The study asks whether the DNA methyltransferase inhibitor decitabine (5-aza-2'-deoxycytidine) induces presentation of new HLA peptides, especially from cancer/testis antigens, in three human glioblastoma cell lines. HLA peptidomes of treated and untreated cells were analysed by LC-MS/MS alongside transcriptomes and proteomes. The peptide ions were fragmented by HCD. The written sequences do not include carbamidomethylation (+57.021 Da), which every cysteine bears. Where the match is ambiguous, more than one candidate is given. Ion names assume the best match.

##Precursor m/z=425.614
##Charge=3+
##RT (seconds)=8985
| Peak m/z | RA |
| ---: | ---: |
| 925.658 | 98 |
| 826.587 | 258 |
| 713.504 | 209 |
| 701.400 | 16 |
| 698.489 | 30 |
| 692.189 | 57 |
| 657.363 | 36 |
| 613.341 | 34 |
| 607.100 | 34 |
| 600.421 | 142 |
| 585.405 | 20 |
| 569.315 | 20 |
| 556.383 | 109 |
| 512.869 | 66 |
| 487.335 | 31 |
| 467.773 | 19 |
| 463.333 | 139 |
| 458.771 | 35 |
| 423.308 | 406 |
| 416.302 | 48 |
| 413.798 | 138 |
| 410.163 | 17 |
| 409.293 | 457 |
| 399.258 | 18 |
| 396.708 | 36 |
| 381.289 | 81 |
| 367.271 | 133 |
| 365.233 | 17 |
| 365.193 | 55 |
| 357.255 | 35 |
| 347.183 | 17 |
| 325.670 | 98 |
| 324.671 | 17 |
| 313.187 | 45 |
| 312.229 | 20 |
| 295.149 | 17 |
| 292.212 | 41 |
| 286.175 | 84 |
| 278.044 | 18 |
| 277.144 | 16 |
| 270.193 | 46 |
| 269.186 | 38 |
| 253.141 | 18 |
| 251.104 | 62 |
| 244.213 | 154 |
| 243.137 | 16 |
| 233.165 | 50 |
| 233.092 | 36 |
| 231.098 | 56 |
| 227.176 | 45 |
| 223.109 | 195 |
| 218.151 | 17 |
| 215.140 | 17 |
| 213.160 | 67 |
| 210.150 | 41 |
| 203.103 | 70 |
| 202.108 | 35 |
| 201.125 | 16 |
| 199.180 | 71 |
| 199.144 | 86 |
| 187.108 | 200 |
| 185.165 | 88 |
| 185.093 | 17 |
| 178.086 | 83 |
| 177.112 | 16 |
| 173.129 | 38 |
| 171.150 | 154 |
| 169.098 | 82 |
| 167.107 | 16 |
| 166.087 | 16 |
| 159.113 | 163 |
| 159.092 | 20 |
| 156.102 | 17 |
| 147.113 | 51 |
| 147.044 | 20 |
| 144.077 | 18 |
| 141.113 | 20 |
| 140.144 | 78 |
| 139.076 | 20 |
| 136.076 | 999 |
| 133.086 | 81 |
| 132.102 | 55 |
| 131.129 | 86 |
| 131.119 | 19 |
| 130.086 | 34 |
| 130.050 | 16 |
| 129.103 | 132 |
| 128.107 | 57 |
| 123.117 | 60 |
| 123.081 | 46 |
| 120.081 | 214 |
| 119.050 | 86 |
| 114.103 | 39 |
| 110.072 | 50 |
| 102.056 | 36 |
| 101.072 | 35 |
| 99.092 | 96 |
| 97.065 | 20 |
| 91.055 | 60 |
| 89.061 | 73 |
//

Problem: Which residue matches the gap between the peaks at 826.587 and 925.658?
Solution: The residue mass of valine (V) is 99.068, which matches the gap of 99.071.

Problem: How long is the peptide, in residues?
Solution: 11 amino acid residues.

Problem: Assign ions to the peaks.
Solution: 129.103 = y1-H2O | 130.086 = y1-NH3 | 136.076 = immonium Y | 147.113 = y1 | 201.125 = y2-NH3 | 218.151 = y2 | 223.109 = a2 | 233.092 = b2-H2O | 251.104 = b2 | 286.175 = int(SVV) | 312.229 = int(VVL) | 357.255 = y6(2+) | 399.258 = int(SVVL) | 413.798 = y7(2+) | 463.333 = y8(2+) | 487.335 = y4 | 512.869 = y9(2+) | 556.383 = y10(2+) | 600.421 = y5 | 713.504 = y6 | 826.587 = y7 | 925.658 = y8

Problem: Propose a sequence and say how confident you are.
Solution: YSVVLLLRLAK (confidence 0.99)

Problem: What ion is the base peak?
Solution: At m/z 136.076 the ion is immonium Y, which denotes the immonium ion of tyrosine.

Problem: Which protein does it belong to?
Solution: Albumin (ALB, P02768), residues 365 to 375.